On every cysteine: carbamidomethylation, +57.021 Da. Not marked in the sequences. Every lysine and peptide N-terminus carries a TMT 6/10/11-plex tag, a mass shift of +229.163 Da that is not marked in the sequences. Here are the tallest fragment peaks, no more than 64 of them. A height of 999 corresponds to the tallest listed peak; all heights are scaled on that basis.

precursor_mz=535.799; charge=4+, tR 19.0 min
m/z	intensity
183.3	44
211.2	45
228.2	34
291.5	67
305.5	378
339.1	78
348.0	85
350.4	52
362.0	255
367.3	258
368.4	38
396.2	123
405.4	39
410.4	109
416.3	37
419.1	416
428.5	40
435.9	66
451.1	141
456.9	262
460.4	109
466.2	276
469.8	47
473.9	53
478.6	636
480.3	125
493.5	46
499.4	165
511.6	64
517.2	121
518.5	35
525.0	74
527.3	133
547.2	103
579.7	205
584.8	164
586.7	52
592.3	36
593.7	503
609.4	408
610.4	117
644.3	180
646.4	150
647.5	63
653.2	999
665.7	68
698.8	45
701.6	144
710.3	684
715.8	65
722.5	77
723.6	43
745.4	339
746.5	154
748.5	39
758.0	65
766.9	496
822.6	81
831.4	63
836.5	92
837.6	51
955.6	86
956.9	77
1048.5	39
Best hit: HLEINPDHPIVETLRQ, probability 99%
Molecular formula: C92[13C]4H155N26[15N]O28 | From protein: Heat shock protein HSP 90-beta (HSP90AB1, P08238) | Protein's organism: Homo sapiens | Termini: one end was not made by the enzyme
Peak annotations: b3++ at 305.5 | b4++ at 362.0 | b1+ at 367.3 | b1+ 13C at 368.4 | b8+++ at 396.2 | y3+ at 416.3 | b5++ at 419.1 | b10+++ at 466.2 | y8++ at 478.6 | b2+ at 480.3 | y4+ at 517.2 | y9++ at 547.2 | b8++ at 593.7 | b3+ at 609.4 | b3+ 13C at 610.4 | y11-NH3++ or y11-H2O++ at 644.3 | y5+ at 646.4 | y5+ 13C at 647.5 | y11++ at 653.2 | y12++ at 710.3 | b4+ at 722.5 | b4+ 13C at 723.6 | y6+ at 745.4 | y6+ 13C at 746.5 | y13++ at 766.9 | b5+ at 836.5 | b5+ 13C at 837.6 | y8+ at 955.6 | b7+ at 1048.5

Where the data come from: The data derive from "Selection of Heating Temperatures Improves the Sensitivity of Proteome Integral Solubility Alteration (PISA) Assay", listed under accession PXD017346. The sample material stems from Homo sapiens. Recorded for this sample: material: cell line lysate. The peptides result from digestion with trypsin. Fragmentation: CID; instrument: Orbitrap Fusion. The fragment scans are low resolution (about ±0.5 m/z).